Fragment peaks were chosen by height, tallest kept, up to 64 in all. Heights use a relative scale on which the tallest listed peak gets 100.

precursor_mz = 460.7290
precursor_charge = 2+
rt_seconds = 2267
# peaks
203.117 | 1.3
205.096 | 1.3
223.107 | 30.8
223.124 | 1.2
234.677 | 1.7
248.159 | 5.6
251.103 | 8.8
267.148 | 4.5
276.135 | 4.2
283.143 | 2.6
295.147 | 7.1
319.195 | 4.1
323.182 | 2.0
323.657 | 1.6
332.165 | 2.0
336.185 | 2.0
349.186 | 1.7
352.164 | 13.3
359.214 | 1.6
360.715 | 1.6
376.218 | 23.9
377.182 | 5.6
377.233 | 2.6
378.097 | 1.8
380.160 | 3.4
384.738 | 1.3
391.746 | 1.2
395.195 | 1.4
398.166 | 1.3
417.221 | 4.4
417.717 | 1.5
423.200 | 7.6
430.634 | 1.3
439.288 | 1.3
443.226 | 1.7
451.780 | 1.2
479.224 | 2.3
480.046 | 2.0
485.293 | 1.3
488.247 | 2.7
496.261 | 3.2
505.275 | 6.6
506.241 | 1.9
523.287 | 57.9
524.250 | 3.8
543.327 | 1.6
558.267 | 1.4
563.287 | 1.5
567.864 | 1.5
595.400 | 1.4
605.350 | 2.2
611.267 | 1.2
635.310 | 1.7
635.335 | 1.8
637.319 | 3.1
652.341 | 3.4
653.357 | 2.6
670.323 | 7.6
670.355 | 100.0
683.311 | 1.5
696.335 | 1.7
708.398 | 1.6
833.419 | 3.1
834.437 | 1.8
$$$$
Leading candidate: SYFFGATK (prob. 99%)
Theoretical neutral mass: 919.4440 Da
Precursor mass error: -0.6 ppm
Cleavages seen: 6 of 7
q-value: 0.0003
Fragment assignments: y2 = 248.16; y3 = 319.20; y4 = 376.22; y5 = 523.29; y6 = 670.36; y7 = 833.42; y7(2+) = 417.22; b2 = 251.10; b3 = 398.17; y5-H2O = 505.28; y6-H2O = 652.34; b3-H2O = 380.16; a2 = 223.11; internal FG = 205.10; internal FGA = 276.14; internal FFG = 352.16; internal FGAT = 377.18; internal FFGA = 423.20

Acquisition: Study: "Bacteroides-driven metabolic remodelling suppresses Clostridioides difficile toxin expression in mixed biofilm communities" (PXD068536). This one is from Phocaeicola dorei CL02T00C15. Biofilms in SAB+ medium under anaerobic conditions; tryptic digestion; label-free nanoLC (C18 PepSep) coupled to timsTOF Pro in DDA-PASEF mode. Sample conditions: strain: CL02T00C15; medium: SAB+ broth. Enzyme: trypsin. Data were collected on timsTOF Pro.